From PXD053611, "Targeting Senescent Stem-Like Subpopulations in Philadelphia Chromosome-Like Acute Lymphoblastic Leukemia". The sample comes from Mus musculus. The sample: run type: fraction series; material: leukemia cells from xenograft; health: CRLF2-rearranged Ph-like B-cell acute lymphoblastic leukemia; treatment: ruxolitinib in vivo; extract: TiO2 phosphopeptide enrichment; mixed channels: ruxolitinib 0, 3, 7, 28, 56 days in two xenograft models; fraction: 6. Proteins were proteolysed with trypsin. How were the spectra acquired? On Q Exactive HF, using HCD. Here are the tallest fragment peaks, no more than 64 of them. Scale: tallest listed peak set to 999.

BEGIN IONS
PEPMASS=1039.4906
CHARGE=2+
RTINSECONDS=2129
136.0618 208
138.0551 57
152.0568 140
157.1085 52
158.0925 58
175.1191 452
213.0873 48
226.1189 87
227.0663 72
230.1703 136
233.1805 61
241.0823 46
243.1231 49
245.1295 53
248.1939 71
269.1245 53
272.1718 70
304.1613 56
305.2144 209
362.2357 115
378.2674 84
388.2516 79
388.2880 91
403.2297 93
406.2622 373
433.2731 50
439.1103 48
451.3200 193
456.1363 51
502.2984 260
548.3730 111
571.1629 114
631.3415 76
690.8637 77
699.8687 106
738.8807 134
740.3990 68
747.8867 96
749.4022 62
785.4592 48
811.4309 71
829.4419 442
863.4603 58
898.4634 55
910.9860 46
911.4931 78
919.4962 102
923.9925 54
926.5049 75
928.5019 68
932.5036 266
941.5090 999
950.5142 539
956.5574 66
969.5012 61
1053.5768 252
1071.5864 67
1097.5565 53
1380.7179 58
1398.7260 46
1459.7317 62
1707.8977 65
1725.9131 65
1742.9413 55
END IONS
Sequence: (tmtpro)-T(ph)PGSRQAS(ph)PTEVVER
Conf.: 45%
Not ruled out: (tmtpro)-TPGS(ph)RQAS(ph)PTEVVER [40%]; (tmtpro)-T(ph)PGSRQASPT(ph)EVVER [5%]
Source protein: Pumilio homolog 2 (Pum2, Q80U58)
Position in protein: 174-188
Peaks accounted for for the leading candidate: 157.1085 is y1-H2O | 158.0925 is y1-NH3 | 175.1191 is y1 | 304.1613 is y2 | 305.2144 is intact tag | 403.2297 is y3 | 502.2984 is y4 | 631.3415 is y5 | 747.8867 is y14-H3PO4++ | 785.4592 is b5-H3PO4 | 811.4309 is y7-H2O | 829.4419 is y7 | 898.4634 is y8-H3PO4 | 969.5012 is y9-H3PO4 | 1097.5565 is y10-H3PO4